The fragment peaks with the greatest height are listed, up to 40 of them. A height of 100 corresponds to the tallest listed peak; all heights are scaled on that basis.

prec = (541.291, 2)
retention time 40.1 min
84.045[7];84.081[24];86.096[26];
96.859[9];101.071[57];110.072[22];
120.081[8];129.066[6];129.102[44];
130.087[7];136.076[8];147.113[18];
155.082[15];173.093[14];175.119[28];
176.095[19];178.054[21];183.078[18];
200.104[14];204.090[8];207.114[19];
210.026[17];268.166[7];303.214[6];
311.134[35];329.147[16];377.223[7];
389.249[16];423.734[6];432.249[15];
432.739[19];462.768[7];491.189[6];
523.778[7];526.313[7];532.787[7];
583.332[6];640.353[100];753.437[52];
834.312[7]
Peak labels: {"y1 +R": 175.119, "y3 +TL": 389.249, "y4 +H": 526.313, "y5 +G": 583.332, "y6 +G": 640.353, "y7 +L": 753.437, "y7^2+": 377.223, "b3 +EAQ": 329.147, "y8-18^2+": 432.249, "y8-17^2+": 432.739, "b2-18": 183.078, "b3-18": 311.134, "a2": 173.093, "internal-AQ": 200.104, "E-18 immonium": 84.045, "L/I immonium": 86.096, "Q immonium": 101.071, "H immonium": 110.072}
Sequences that fit:
#1 EAQLGGHTLR | firm
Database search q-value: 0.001

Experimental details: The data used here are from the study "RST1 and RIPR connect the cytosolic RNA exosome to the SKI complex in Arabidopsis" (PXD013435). Sample origin: Arabidopsis thaliana. Sample details: strain: Col-0; material: flower buds. Digestion: trypsin. Instrument of acquisition: Q Exactive.